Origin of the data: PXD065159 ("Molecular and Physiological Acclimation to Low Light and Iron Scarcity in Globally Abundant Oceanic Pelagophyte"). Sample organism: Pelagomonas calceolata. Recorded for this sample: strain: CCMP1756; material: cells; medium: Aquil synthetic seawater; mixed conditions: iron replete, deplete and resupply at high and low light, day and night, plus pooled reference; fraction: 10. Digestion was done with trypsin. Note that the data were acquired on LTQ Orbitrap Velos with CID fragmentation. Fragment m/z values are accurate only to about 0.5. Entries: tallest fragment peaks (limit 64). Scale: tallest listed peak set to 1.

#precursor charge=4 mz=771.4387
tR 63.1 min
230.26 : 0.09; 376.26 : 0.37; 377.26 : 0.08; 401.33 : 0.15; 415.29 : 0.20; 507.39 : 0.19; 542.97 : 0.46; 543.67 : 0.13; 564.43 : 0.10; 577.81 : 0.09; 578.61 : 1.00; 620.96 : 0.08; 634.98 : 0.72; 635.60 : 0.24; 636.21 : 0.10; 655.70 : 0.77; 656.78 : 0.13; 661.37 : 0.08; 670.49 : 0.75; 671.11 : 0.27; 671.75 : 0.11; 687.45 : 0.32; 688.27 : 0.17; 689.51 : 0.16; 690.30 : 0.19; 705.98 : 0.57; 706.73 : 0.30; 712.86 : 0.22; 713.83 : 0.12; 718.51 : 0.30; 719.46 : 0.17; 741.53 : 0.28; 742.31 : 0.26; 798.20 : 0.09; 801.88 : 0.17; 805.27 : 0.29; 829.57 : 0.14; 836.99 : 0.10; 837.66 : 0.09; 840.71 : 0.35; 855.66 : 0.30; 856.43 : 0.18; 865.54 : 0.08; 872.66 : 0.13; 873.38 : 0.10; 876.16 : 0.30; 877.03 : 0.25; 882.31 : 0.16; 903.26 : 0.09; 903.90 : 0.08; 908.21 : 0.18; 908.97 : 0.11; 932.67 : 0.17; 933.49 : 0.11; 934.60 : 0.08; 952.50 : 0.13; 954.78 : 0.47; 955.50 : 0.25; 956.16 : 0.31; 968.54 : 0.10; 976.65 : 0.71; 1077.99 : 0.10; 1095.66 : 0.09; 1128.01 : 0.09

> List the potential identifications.
(tmt)-GK(tmt)GGAPSAALAAAIDK(tmt)SFGSM(ox)DK(tmt) (almost certain, 99%)

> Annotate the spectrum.
376.26 (y1+ +K(tmt)), 687.45 (y8++), 836.99 (y11++ +AID), 872.66 (y12++ +A), 908.21 (y13++ +A), 1128.01 (y18++), 829.57 (b5+), 415.29 (b5++), 507.39 (b7++ +PS), 542.97 (b8++ +A), 578.61 (b9++ +A), 634.98 (b10++ +L), 670.49 (b11++ +A), 705.98 (b12++ +A), 798.20 (b14++ +AI), 855.66 (b15++ +D), 1077.99 (b17++ +K(tmt)S), 741.53 (b13++ or b4-NH3+), 377.26 (y1+ M+1)

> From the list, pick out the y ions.
y1, y8, y11, y12, y13 and y18.

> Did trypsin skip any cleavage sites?
Yes: after K2 and K16 (2 in all).